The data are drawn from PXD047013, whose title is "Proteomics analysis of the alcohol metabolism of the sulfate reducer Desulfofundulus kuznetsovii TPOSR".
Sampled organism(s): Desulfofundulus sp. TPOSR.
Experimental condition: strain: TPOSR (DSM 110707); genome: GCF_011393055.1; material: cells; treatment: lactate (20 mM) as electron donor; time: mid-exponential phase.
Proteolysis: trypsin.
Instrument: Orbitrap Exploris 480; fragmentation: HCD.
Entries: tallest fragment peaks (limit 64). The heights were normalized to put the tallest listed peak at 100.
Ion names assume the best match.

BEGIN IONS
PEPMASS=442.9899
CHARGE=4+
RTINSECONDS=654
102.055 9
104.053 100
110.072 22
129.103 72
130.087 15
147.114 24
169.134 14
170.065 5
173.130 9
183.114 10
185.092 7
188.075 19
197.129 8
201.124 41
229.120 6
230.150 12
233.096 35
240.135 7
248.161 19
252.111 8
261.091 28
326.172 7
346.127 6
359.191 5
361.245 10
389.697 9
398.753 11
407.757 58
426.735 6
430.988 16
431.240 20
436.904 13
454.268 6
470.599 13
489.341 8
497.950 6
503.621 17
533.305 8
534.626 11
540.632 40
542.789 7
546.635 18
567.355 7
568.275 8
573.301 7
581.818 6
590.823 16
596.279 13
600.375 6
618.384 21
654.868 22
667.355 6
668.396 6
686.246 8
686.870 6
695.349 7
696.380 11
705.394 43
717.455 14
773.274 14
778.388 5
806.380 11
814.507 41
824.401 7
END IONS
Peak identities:
147.114 → y1 +K
248.161 → y2 +T
361.245 → y3 +L
489.341 → y4 +K
618.384 → y5 +E
717.455 → y6 +V
814.507 → y7 +P
407.757 → y7²⁺
533.305 → y9²⁺ +NH
590.823 → y10²⁺ +D
654.868 → y11²⁺ +K
705.394 → y12²⁺ +T
470.599 → y12³⁺
503.621 → y13³⁺ +V
546.635 → y14³⁺ +E
261.091 → b2 +ME
129.103 → y1-H2O
130.087 → y1-NH3
230.150 → y2-H2O
600.375 → y5-H2O
398.753 → y7-H2O²⁺
581.818 → y10-H2O²⁺
233.096 → a2
169.134 → int(PV-CO)
173.130 → int(VT-CO)
183.114 → int(VT-H2O)
197.129 → int(PV)
201.124 → int(VT)
229.120 → int(EV)
252.111 → int(NH)
326.172 → int(PVE)
454.268 → int(PVEK)
567.355 → int(PVEKL)
668.396 → int(PVEKLT)
102.055 → Imm-E
104.053 → Imm-M
110.072 → Imm-H
Leading candidate: MEVTKDNHPVEKLTK, probability 99%
Modified residues: none | Calculated monoisotopic mass: 1767.9189 Da | Share of listed intensity explained: 73% | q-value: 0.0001 | Protein match: NADH-quinone oxidoreductase subunit B (nuoB, A0A1M6KVK7) | Location: 1-15 | Order not fixed by the main ion series: N7-H8